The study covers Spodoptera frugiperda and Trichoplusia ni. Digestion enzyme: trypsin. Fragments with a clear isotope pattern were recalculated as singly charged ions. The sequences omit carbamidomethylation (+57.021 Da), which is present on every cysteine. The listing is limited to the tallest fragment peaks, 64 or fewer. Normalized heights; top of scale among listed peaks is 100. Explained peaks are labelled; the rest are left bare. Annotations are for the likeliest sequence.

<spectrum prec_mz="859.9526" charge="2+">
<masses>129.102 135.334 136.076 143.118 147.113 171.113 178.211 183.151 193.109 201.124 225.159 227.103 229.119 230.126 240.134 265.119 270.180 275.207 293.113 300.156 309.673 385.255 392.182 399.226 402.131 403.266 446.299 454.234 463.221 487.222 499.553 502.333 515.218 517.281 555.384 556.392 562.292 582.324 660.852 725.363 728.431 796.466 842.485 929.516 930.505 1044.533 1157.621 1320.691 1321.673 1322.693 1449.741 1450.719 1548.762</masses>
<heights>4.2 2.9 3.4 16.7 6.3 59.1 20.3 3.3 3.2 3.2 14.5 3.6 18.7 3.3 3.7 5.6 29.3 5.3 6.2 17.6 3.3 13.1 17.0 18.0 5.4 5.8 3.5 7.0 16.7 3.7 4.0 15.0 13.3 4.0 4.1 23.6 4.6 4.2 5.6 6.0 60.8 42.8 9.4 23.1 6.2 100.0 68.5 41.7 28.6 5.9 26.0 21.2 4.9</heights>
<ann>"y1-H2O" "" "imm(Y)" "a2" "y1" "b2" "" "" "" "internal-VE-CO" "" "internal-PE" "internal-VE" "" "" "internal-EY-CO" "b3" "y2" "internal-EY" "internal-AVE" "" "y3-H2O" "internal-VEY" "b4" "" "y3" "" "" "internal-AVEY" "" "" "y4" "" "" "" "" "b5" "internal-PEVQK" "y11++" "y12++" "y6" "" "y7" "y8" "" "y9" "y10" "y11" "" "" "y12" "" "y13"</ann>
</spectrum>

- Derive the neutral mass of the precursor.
  The expression (m/z − 1.00728) × 2 evaluates to 1717.891 Da.

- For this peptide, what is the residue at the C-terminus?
  Lysine, K.

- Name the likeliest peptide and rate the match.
    VAVEYLDSNPEVQKK | 99%

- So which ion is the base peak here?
  It is y9 at m/z 1044.533: the last 9 residues (DSNPEVQKK), charge 1+.

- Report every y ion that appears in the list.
  y1, y2, y3, y4, y6, y7, y8, y9, y10, y11, y12 and y13.

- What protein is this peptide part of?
  Mitotic checkpoint protein BUB3 (LOC118272682, A0A2H1V339, Spodoptera frugiperda), residues 210 to 224; number of other genes with the same peptide: 1.

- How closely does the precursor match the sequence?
  The theoretical m/z is 859.9516, which gives an error of +1.2 ppm.